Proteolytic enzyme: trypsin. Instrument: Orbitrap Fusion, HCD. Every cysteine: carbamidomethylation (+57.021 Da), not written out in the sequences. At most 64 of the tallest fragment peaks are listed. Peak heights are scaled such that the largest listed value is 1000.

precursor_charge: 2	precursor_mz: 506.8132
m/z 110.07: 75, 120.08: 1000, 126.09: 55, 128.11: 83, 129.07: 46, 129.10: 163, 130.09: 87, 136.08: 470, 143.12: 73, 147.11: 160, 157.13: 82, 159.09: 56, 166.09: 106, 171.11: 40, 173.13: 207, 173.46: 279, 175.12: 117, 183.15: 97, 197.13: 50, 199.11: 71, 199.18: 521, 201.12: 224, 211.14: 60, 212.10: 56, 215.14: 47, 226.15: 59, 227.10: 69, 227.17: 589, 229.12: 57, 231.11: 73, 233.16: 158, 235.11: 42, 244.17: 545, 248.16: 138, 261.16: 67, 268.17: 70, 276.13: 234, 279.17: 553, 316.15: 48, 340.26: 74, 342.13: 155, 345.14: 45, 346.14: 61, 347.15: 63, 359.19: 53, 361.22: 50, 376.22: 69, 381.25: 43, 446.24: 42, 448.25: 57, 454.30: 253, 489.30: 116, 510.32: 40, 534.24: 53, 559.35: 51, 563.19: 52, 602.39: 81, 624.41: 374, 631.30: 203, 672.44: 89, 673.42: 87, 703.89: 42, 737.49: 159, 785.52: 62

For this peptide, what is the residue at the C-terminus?
K (lysine).

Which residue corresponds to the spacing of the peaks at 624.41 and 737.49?
The residue mass of leucine or isoleucine (L/I) is 113.08, which matches the gap of 113.08.

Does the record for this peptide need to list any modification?
No reportable modification.

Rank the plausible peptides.
AGFLGIPIPK - 0.99

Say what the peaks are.
y1 at 147.11; y2 at 244.17; y4 at 454.30; y6 at 624.41; y7 at 737.49; b2 at 129.07; b3 at 276.13; b5 at 446.24; y1-H2O at 129.10; y1-NH3 at 130.09; y2-H2O at 226.15; int. GIP at 268.17; int. LGIP at 381.25; immonium F at 120.08

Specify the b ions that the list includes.
b2, b3 and b5.

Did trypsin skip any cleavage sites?
No.

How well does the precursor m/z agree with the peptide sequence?
By calculation the m/z is 506.8131, which means an error of +0.1 ppm.

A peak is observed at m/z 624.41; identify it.
That's y6 at m/z 624.41, in other words the last 6 residues (GIPIPK), charge 1+.